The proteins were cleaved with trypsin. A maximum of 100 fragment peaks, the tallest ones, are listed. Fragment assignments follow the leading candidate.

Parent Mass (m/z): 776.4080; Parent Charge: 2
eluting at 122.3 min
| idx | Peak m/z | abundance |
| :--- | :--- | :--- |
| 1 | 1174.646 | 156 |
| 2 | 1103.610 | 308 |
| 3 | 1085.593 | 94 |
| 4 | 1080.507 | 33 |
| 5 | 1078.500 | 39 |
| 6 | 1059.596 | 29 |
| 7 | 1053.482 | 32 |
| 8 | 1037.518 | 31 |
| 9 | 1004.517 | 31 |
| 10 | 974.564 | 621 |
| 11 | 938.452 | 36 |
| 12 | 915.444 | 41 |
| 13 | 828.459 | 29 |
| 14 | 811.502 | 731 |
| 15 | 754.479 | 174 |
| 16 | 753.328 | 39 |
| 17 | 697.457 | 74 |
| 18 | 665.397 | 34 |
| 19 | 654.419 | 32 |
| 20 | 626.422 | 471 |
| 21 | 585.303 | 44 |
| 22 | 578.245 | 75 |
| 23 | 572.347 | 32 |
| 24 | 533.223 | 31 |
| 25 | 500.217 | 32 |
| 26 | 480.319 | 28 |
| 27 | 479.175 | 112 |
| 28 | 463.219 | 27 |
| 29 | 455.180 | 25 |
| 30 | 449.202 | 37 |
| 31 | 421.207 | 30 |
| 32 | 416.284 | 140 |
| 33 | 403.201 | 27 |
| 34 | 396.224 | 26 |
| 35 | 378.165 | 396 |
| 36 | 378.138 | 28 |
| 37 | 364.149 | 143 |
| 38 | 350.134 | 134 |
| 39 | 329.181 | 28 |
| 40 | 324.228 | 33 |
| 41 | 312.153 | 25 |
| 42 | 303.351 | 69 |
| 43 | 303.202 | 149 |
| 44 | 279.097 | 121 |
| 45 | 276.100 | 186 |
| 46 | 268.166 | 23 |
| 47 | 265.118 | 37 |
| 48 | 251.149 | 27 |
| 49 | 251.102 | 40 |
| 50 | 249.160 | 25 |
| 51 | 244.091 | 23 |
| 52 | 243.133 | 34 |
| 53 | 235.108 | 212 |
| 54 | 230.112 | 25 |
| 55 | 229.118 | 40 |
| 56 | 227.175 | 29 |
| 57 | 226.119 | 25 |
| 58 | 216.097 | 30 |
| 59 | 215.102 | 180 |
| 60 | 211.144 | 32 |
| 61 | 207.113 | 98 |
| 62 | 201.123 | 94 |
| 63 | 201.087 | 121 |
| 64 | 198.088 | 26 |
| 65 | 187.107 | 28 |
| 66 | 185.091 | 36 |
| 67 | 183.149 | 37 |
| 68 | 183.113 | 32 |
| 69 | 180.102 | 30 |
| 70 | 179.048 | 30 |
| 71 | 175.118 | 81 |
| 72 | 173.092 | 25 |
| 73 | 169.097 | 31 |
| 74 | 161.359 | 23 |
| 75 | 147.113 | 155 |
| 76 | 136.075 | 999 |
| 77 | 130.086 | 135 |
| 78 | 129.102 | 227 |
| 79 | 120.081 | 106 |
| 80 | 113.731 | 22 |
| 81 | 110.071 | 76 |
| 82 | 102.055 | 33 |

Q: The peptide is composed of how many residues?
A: Residue count: 15.

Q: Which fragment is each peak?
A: 147.113 -> y1; 303.202 -> y3; 416.284 -> y4; 626.422 -> y6; 697.457 -> y7; 754.479 -> y8; 811.502 -> y9; 974.564 -> y10; 1103.610 -> y11; 1174.646 -> y12; 215.102 -> b2; 378.165 -> b3; 449.202 -> b4; 578.245 -> b5; 129.102 -> y1-H2O; 130.086 -> y1-NH3; 1085.593 -> y11-H2O; 187.107 -> a2; 421.207 -> a4; 169.097 -> int(AP); 173.092 -> int(AE-CO); 183.149 -> int(PL-CO); 201.087 -> int(AE); 207.113 -> int(YA-CO); 211.144 -> int(PL); 226.119 -> int(GAP); 227.175 -> int(LL); 235.108 -> int(YA); 251.102 -> int(DY-CO); 279.097 -> int(DY); 324.228 -> int(PLL); 350.134 -> int(DYA); 364.149 -> int(YAE); 479.175 -> int(DYAE); 480.319 -> int(PLLGV); 102.055 -> immonium E; 136.075 -> immonium Y

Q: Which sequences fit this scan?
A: VDYAEYGGAPLLGVK 0.99

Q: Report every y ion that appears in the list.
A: y1, y3, y4, y6, y7, y8, y9, y10, y11 and y12.